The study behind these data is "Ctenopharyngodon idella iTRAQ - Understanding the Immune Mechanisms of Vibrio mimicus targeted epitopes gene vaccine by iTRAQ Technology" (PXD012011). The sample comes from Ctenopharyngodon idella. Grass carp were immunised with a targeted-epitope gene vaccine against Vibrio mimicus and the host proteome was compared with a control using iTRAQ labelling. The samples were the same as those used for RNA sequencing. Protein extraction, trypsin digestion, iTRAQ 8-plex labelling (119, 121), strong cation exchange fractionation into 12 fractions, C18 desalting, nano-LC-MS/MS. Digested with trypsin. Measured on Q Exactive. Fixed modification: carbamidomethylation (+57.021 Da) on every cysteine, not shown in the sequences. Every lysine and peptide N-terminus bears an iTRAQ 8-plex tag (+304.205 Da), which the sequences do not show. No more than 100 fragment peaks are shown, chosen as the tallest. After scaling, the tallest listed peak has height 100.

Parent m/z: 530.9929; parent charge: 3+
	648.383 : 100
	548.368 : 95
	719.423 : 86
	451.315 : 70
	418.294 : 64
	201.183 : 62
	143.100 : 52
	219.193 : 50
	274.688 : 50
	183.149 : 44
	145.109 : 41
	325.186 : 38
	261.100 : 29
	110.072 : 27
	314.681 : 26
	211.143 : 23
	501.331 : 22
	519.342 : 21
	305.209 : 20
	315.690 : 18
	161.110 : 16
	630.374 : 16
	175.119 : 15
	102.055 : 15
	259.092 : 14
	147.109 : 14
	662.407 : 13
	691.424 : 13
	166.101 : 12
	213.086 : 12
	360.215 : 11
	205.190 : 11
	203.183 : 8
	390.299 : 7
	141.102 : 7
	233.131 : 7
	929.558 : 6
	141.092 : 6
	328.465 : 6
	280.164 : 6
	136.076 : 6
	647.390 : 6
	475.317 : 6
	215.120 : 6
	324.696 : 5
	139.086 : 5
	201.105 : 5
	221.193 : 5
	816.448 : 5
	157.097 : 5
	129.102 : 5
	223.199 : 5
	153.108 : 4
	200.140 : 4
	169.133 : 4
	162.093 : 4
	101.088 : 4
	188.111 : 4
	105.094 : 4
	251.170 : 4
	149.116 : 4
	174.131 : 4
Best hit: LTEAPLNPK
Confidence in the match: 99%
Theoretical neutral mass: 1589.9602 Da | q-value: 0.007 | Termini: one end was not made by the enzyme | Order not fixed by the main ion series: P5-L6
Explained peaks:
102.055  imm(E)
183.149  int(PL-CO)
211.143  int(PL)
274.688  y2++
305.209  intact tag
325.186  int(PLN)
390.299  a1
418.294  b1
451.315  y1
501.331  b2-H2O
519.342  b2
548.368  y2
630.374  b3-H2O
648.383  b3
662.407  y3
691.424  a4
719.423  b4
929.558  b6